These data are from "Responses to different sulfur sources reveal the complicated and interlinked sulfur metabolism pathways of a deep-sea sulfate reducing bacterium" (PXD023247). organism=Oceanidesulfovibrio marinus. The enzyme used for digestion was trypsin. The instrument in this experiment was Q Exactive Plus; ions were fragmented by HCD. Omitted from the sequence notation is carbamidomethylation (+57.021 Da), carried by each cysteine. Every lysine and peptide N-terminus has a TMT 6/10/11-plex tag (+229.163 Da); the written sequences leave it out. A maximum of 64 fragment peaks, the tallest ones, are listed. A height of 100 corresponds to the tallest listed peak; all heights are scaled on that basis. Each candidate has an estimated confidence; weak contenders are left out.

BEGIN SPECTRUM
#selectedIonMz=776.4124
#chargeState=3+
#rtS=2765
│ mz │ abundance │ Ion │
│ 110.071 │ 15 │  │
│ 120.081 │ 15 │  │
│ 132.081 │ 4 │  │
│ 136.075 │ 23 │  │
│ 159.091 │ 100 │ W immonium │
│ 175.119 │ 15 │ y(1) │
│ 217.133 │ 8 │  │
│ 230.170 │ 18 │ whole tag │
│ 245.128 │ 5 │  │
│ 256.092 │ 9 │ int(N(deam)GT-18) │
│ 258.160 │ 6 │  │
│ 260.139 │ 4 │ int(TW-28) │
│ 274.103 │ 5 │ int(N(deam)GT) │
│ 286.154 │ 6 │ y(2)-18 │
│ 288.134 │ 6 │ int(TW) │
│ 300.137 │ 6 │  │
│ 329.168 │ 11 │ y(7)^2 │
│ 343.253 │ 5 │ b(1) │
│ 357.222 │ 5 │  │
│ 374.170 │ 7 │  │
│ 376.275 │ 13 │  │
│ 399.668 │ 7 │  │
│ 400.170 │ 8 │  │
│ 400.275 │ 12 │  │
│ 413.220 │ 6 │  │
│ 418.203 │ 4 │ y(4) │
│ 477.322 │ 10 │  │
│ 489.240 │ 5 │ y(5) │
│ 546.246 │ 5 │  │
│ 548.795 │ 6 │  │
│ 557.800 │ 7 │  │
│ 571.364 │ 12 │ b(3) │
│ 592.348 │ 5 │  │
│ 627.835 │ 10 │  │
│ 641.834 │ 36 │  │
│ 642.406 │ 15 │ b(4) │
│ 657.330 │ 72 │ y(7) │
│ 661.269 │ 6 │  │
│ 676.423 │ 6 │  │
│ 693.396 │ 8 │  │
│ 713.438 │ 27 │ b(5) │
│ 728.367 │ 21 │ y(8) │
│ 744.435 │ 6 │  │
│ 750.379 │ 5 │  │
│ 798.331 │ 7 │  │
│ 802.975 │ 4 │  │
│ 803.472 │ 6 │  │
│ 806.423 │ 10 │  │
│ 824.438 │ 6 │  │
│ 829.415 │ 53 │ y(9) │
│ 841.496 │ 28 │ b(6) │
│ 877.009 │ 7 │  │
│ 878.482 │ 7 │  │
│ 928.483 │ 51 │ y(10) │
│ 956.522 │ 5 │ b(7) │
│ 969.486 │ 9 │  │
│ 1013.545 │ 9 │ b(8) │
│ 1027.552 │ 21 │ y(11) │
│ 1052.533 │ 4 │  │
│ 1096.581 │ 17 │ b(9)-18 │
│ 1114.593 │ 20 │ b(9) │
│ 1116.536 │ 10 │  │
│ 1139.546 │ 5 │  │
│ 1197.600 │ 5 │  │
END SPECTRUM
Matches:
* ILDAAQN(deam)GTWVVTAPAAGGER (confidence 99%)
PTMs: deamidation on N7
Elemental formula: C99[13C]4H164N27[15N]O33
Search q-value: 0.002
Protein: XdhC family protein (DQK91_11385, A0A6P1ZHF5)
Protein positions: 190-210
Taxon: Oceanidesulfovibrio marinus